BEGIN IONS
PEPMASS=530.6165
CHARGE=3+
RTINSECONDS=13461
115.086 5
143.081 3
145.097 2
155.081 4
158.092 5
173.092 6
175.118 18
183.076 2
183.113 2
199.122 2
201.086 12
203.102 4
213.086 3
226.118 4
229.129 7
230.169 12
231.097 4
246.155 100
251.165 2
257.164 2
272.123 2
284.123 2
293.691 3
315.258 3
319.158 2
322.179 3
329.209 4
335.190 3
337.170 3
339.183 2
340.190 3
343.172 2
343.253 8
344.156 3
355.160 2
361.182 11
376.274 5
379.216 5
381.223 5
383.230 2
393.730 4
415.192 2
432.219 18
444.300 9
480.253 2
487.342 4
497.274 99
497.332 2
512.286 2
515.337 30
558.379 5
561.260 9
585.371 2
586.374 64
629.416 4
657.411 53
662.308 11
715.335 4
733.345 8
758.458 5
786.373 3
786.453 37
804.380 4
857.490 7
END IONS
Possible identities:
  [TMT6plex]-LTAAAEAATEADAR (0.99)
Modified residues: a TMT 6/10/11-plex tag on the N-terminus; Calculated monoisotopic mass: 1588.8260 Da; Matched intensity: 75%; Bond coverage: 13 of 13; Protein: Flagellar radial spoke protein 2 (RSP2, Q6UBQ3); Residues: 440-453; Observed mass: 1588.828 Da
Peak labels: 115.086 is internal AA-CO, 143.081 is internal AA, 145.097 is internal TA-CO, 155.081 is internal TA-H2O, 158.092 is y1-NH3, 173.092 is internal TA, 175.118 is y1, 183.076 is internal AE-H2O, 201.086 is internal AE, 203.102 is internal TE-CO, 213.086 is internal TE-H2O, 229.129 is y2-NH3, 230.169 is intact tag, 231.097 is internal TE, 246.155 is y2, 272.123 is internal AAE, 315.258 is a1, 343.172 is y3-H2O, 343.253 is b1, 344.156 is y3-NH3, 361.182 is y3, 415.192 is y4-NH3, 432.219 is y4, 444.300 is b2, 487.342 is a3, 497.332 is b3-H2O, 515.337 is b3, 558.379 is a4, 561.260 is y5, 586.374 is b4, 629.416 is a5, 657.411 is b5, 662.308 is y6, 715.335 is y7-H2O, 733.345 is y7, 758.458 is a6, 786.373 is y8-H2O, 786.453 is b6, 804.380 is y8, 857.490 is b7

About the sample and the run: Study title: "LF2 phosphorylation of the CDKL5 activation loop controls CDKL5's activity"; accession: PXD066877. The sample is from Chlamydomonas reinhardtii. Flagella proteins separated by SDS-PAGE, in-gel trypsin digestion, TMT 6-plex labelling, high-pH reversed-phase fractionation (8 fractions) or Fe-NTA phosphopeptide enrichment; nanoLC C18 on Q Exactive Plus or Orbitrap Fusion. Sample details: method: TMT 6-plex, Q Exactive Plus. Digestion: trypsin. Ions fragmented via HCD.